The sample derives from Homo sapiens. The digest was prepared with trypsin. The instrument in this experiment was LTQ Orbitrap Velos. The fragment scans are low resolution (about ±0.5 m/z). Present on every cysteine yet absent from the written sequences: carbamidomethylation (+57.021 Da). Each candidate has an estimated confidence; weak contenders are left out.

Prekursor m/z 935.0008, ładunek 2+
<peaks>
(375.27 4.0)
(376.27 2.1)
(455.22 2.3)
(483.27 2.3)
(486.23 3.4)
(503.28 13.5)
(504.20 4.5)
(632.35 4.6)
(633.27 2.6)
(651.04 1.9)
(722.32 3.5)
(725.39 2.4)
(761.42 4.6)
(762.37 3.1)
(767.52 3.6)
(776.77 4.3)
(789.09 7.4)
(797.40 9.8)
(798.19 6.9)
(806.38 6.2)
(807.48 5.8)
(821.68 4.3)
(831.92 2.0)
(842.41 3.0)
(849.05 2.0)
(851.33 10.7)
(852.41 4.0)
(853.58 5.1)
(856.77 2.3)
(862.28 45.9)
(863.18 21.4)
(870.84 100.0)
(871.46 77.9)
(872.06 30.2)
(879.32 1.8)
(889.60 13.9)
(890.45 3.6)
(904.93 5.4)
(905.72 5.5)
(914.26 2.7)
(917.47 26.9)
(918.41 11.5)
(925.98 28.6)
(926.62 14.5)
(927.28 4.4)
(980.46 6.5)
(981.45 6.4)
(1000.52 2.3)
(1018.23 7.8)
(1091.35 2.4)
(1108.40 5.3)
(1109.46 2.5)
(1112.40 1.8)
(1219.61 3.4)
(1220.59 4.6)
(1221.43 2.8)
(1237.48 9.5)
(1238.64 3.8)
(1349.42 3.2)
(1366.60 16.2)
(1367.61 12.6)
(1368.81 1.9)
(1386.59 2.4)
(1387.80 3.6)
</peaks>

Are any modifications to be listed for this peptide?
No.

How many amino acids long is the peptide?
A total of 17 residues.

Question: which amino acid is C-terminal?
Lysine, written K.

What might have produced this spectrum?
RALAAPAAEEKEEAREK
Match probability: 99%

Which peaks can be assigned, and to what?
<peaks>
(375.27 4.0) [?]
(376.27 2.1) [?]
(455.22 2.3) [a5]
(483.27 2.3) [b5]
(486.23 3.4) [y4-NH3]
(503.28 13.5) [y4]
(504.20 4.5) [y4 iso1]
(632.35 4.6) [y5]
(633.27 2.6) [?]
(651.04 1.9) [?]
(722.32 3.5) [b8]
(725.39 2.4) [?]
(761.42 4.6) [y6]
(762.37 3.1) [?]
(767.52 3.6) [?]
(776.77 4.3) [?]
(789.09 7.4) [?]
(797.40 9.8) [b15++]
(798.19 6.9) [?]
(806.38 6.2) [?]
(807.48 5.8) [?]
(821.68 4.3) [?]
(831.92 2.0) [?]
(842.41 3.0) [?]
(849.05 2.0) [?]
(851.33 10.7) [b9]
(852.41 4.0) [b9 iso1]
(853.58 5.1) [?]
(856.77 2.3) [?]
(862.28 45.9) [b16++]
(863.18 21.4) [?]
(870.84 100.0) [?]
(871.46 77.9) [y7-H2O]
(872.06 30.2) [?]
(879.32 1.8) [?]
(889.60 13.9) [y7]
(890.45 3.6) [y7 iso1]
(904.93 5.4) [?]
(905.72 5.5) [?]
(914.26 2.7) [?]
(917.47 26.9) [?]
(918.41 11.5) [?]
(925.98 28.6) [prec-H2O++]
(926.62 14.5) [?]
(927.28 4.4) [?]
(980.46 6.5) [b10]
(981.45 6.4) [?]
(1000.52 2.3) [y8-H2O]
(1018.23 7.8) [?]
(1091.35 2.4) [?]
(1108.40 5.3) [b11]
(1109.46 2.5) [b11 iso1]
(1112.40 1.8) [?]
(1219.61 3.4) [b12-H2O]
(1220.59 4.6) [b12-NH3]
(1221.43 2.8) [b12-NH3 iso1]
(1237.48 9.5) [b12]
(1238.64 3.8) [b12 iso1]
(1349.42 3.2) [?]
(1366.60 16.2) [b13]
(1367.61 12.6) [b13 iso1]
(1368.81 1.9) [?]
(1386.59 2.4) [y12]
(1387.80 3.6) [?]
</peaks>

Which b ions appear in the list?
b5, b8, b9, b10, b11, b12, b13, b15 and b16.

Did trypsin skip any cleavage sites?
3 missed: after R1, K11 and R15.

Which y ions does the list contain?
y4, y5, y6, y7 and y12.